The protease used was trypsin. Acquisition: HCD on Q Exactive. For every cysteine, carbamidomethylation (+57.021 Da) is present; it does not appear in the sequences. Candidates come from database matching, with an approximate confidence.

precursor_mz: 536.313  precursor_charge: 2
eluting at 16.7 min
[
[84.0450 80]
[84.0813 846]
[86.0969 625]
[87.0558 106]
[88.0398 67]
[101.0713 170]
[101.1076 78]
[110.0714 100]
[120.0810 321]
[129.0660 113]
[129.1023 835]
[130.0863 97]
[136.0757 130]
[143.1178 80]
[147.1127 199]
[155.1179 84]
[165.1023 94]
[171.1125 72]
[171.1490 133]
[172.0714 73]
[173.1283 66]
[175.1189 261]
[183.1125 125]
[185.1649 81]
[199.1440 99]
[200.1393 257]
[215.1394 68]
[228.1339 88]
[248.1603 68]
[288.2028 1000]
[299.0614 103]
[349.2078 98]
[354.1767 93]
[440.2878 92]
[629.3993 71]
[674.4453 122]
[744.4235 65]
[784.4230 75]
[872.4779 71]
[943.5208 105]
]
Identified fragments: y1 +R at 175.1189, y2 +I at 288.2028, y5 +ILD at 629.3993, y6 +D at 744.4235, y7 +Q at 872.4779, y8 +A at 943.5208, b2 +KA at 200.1393, b7 at 784.4230, b2-NH3 at 183.1125, a1 at 101.1076, Q-NH3 immonium at 84.0450, K-NH3 immonium at 84.0813, L/I immonium at 86.0969, D immonium at 88.0398, Q immonium at 101.0713
Top candidate: KAQDILDIR
Confidence in the match: near certain, 99%
Molecular formula: C46H82N14O15; Calculated monoisotopic mass: 1070.6084 Da; Share of listed intensity explained: 53%; Cleavages seen: 6 of 8; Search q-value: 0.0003; Order not shown by the fragments: I5-D7